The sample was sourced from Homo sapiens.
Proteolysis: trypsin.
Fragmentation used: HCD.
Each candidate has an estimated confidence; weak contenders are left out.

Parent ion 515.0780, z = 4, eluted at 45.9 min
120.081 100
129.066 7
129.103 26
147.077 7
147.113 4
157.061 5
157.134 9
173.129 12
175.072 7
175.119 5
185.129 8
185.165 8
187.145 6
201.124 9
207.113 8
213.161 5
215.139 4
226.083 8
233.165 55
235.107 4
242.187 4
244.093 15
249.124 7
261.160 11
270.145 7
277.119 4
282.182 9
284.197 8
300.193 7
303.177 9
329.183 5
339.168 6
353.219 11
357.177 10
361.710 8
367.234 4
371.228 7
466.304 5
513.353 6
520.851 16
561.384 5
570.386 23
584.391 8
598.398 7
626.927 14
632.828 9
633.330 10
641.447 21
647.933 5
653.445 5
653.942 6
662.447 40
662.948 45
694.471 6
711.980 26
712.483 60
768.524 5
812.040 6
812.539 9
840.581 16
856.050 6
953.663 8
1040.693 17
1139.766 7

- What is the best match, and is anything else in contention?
  LFSSSLVAIVSLKAPRKLK - 99%

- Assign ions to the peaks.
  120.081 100 imm(F)
129.066 7 unknown
129.103 26 y1-H2O
147.077 7 internal SS-CO
147.113 4 y1
157.061 5 internal SS-H2O
157.134 9 internal AI-CO
173.129 12 internal SL-CO
175.072 7 internal SS
175.119 5 unknown
185.129 8 internal AI
185.165 8 internal LV-CO
187.145 6 unknown
201.124 9 internal SL
207.113 8 internal FS-CO
213.161 5 internal LV
215.139 4 unknown
226.083 8 unknown
233.165 55 a2
235.107 4 internal FS
242.187 4 y2-H2O
244.093 15 unknown
249.124 7 unknown
261.160 11 b2
270.145 7 unknown
277.119 4 unknown
282.182 9 internal SLV-H2O
284.197 8 internal LVA
300.193 7 internal SLV
303.177 9 unknown
329.183 5 unknown
339.168 6 unknown
353.219 11 unknown
357.177 10 unknown
361.710 8 unknown
367.234 4 unknown
371.228 7 internal SLVA
466.304 5 unknown
513.353 6 unknown
520.851 16 y9^2
561.384 5 y10-H2O^2
570.386 23 y10^2
584.391 8 unknown
598.398 7 unknown
626.927 14 y11^2
632.828 9 unknown
633.330 10 unknown
641.447 21 y5
647.933 5 unknown
653.445 5 y12-H2O^2
653.942 6 y12-H2O^2+i
662.447 40 y12^2
662.948 45 y12^2+i
694.471 6 unknown
711.980 26 y13^2
712.483 60 y6
768.524 5 y14^2
812.040 6 y15^2
812.539 9 y15^2+i
840.581 16 y7
856.050 6 unknown
953.663 8 y8
1040.693 17 y9
1139.766 7 y10

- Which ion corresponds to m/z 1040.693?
  m/z 1040.693 is labelled y9, which refers to the last 9 residues (SLKAPRKLK), charge 1+.

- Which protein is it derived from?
  WD repeat domain phosphoinositide-interacting protein 2 (WIPI2, Q9Y4P8), residues 82 to 100.

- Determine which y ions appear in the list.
  y1, y5, y6, y7, y8, y9, y10, y11, y12, y13, y14 and y15.